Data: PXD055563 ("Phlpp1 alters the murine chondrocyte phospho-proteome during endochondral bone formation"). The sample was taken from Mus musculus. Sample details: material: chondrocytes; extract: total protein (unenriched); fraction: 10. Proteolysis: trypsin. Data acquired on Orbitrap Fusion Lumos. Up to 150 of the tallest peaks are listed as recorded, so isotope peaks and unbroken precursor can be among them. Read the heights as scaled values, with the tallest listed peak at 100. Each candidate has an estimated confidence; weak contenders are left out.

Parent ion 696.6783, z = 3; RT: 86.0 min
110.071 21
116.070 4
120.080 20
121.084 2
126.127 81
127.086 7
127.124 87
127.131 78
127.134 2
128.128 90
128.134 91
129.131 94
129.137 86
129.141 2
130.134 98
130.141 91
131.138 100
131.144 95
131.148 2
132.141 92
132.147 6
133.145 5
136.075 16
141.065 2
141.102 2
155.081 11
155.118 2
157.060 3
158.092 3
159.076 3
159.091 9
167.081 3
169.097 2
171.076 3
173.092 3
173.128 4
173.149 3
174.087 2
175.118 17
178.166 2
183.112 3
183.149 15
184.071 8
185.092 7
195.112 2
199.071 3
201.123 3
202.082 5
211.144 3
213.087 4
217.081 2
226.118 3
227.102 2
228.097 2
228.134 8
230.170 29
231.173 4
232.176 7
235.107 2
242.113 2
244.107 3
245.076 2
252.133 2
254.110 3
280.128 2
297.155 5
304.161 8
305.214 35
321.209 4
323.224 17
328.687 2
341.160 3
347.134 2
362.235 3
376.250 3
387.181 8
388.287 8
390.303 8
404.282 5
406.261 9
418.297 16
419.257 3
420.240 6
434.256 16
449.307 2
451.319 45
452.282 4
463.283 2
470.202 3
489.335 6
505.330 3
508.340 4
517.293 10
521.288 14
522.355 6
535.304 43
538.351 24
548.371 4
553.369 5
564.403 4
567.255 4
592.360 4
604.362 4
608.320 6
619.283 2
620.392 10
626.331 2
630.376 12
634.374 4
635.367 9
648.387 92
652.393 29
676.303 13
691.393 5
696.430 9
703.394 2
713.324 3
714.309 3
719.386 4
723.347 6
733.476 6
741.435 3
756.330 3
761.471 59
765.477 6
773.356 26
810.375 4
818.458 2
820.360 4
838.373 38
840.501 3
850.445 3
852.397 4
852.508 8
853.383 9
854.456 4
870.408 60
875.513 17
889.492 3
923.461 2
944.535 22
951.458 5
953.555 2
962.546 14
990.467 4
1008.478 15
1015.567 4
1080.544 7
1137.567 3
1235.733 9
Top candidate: [TMTpro]-TDSN[Deamidated]DLGPLPPGWEER [0.99]
Calculated monoisotopic mass: 2087.0132 Da; Bonds covered: 13 of 15; From protein: E3 ubiquitin-protein ligase NEDD4 (Nedd4, P46935); Position in protein: 454-469
Peak assignments: 131.14 (tag reporter), 130.13 (tag reporter), 131.14 (tag reporter), 129.13 (tag reporter), 132.14 (tag reporter), 128.13 (tag reporter), 130.14 (tag reporter), 128.13 (tag reporter), 127.12 (tag reporter), 129.14 (tag reporter), 126.13 (tag reporter), 127.13 (tag reporter), 870.41 (y(7)), 838.37 (b(5)), 305.21 (intact tag), 773.36 (y(6)), 175.12 (y(1)), 1008.48 (b(7)), 521.29 (b(2)), 676.30 (y(5)), 853.38 (y(7)-NH3), 159.09 (imm. W), 406.26 (b(1)), 387.18 (y(6)^2+), 304.16 (y(2)), 1080.54 (y(9)), 132.15 (tag reporter), 723.35 (b(4)), 608.32 (b(3)), 133.15 (tag reporter), 951.46 (b(6)), 990.47 (b(7)-H2O), 852.40 (y(7)-H2O), 820.36 (b(5)-H2O), 567.26 (internal PPGWE), 810.38 (a(5)), 470.20 (internal PGWE), 756.33 (y(6)-NH3), 158.09 (y(1)-NH3), 341.16 (internal PGW), 1137.57 (y(10)), 252.13 (internal PPG), 619.28 (y(4)), 129.14 (tag reporter), 923.46 (a(6)), 131.15 (tag reporter), 127.13 (tag reporter)